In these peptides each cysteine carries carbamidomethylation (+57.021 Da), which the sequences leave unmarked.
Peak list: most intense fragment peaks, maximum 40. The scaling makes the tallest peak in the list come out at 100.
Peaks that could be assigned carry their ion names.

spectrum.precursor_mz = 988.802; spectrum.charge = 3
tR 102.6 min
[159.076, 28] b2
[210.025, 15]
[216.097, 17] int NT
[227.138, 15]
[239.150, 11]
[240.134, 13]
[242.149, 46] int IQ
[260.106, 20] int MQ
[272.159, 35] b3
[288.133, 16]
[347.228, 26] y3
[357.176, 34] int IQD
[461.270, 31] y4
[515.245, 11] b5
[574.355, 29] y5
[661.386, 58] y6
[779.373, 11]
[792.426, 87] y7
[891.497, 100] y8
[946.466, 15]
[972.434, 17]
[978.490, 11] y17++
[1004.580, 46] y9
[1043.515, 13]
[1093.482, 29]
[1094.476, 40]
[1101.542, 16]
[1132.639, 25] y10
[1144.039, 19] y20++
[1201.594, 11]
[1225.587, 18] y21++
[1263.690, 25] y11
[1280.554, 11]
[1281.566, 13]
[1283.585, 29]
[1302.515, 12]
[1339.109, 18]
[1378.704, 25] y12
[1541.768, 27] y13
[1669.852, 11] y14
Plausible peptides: {"SAIQDYSDEGTQKYDMQIVMSLNTVK": 0.99}
Mods: none | Formula: C126H202N32O46S2 | Cleavages seen: 17 of 25 | Protein: Apolipoprotein B-100 (LOC106571178, A0A1S3M854) | Order not shown by the fragments: S1-A2, Q4-D5, S7-E9, G10-Q12, T24-K26

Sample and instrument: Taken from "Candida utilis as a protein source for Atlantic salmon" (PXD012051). This sample is of Salmo salar origin. Experimental condition: material: blood plasma. The proteins underwent trypsin digestion. Spectra were acquired on Q Exactive.